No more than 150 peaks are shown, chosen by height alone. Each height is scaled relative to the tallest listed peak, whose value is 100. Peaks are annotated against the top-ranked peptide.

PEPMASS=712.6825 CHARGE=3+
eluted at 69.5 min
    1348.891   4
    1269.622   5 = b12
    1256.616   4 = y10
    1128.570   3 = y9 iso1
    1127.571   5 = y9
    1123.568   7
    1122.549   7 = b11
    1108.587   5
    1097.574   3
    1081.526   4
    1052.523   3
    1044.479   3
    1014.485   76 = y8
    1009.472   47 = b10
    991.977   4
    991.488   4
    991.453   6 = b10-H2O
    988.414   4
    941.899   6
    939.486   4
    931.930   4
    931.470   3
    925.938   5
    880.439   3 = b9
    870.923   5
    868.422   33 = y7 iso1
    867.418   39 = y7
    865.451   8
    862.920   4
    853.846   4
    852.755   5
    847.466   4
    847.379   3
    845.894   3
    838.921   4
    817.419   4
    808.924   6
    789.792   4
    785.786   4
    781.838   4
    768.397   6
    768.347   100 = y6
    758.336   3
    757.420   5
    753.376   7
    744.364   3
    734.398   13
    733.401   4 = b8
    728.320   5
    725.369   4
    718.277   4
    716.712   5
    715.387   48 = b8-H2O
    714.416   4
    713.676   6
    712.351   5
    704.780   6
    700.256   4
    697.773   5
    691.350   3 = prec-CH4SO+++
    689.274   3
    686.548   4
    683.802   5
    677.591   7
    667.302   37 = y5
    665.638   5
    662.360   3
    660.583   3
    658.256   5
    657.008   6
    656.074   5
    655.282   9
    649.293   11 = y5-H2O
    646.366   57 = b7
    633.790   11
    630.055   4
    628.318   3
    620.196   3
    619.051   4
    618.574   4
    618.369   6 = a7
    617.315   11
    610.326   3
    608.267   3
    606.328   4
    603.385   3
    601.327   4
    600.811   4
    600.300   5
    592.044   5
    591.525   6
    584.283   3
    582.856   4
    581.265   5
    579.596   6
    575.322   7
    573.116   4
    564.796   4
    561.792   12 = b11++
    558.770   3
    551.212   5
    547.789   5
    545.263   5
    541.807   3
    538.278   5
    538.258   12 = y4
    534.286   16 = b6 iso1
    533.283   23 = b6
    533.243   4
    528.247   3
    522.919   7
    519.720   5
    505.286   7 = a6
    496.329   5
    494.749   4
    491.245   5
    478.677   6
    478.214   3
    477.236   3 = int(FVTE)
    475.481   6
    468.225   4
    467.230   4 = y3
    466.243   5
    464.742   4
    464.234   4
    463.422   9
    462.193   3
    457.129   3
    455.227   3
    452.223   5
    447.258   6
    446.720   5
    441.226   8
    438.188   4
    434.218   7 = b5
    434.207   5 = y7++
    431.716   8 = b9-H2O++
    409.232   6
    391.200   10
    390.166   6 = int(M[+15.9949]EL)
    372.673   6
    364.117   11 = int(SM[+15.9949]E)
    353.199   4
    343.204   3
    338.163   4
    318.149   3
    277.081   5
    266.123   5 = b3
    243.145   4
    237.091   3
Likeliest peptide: GHAAPVLSM[+15.9949]ELFVTEAYER
Confidence: 0.99
Modified residues: oxidation on M9
Chemical formula: C95H146N24O30S
Monoisotopic mass: 2135.0357 Da
Mass error: -4.7 ppm
Bond coverage: 13 of 18
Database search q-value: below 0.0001
From protein: Transforming growth factor beta receptor type 3-like (LOC113067544, A0A6P6MG71)
Stretches of unproven order: G1-A3, A4-P5, Y17-R19

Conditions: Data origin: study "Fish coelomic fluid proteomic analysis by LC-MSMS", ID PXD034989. Digested with trypsin. Acquired on timsTOF Pro.